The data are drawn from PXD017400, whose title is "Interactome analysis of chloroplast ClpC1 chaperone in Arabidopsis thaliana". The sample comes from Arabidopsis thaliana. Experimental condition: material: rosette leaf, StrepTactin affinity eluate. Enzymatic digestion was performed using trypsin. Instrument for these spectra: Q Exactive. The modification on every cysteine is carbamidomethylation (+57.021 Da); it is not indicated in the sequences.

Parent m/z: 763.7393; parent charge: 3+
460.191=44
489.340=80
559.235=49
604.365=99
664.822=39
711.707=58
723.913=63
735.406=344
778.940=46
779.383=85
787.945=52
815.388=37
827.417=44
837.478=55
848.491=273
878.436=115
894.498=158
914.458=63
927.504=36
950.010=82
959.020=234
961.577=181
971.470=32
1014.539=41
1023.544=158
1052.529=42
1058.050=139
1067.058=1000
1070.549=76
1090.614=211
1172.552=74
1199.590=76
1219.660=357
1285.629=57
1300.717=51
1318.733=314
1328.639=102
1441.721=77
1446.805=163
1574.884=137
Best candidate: GVSEENVQKVEELIMDTLKK (high, 99%)
Modifications: none
Calculated mass: 2288.1934 Da
Error: +1.2 ppm
Intensity explained: 86%
Bonds covered: 15 of 19
Neutral mass: 2288.196 Da
Order taken from the database: G1-V2, T17-K20
Identified fragments:
  489.34 y4
  604.37 y5
  735.41 y6
  848.49 y7
  961.58 y8
  1090.61 y9
  1219.66 y10
  1318.73 y11
  723.91 y12++
  1574.88 y13
  787.95 y13++
  837.48 y14++
  894.50 y15++
  959.02 y16++
  1023.54 y17++
  1067.06 y18++
  711.71 y18+++
  971.47 b9
  1070.55 b10
  1199.59 b11
  1328.64 b12
  664.82 b12++
  1441.72 b13
  1300.72 y11-H2O
  778.94 y13-H2O++
  950.01 y16-H2O++
  1014.54 y17-H2O++
  1058.05 y18-H2O++
  1052.53 b10-H2O